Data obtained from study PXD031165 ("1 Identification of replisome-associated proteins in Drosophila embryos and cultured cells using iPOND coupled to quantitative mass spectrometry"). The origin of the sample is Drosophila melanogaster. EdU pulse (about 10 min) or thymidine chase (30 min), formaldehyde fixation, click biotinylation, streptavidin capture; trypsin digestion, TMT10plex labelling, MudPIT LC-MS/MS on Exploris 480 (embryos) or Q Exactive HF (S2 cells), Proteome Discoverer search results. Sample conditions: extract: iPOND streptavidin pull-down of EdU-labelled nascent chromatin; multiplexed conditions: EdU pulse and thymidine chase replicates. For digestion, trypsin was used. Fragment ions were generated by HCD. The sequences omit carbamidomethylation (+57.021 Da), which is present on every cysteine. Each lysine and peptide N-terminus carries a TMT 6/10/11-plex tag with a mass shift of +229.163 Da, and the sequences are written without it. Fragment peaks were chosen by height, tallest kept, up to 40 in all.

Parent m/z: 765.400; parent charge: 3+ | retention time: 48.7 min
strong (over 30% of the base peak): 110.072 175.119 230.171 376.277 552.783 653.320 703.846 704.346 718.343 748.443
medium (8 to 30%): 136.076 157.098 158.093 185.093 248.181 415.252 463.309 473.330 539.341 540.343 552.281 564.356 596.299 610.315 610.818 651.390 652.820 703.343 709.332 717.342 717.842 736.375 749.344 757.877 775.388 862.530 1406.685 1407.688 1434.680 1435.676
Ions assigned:
376.28  y1
463.31  y2
564.36  y3
651.39  y4
748.44  y5
552.28  b8++
652.82  b10++
717.34  b11++
230.17  cleaved tag
Top candidate: SVRGETEDSNELPSTSK (near certain, 99%)
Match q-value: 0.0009 | Residues whose order the peaks leave open: S1-D8, S9-N10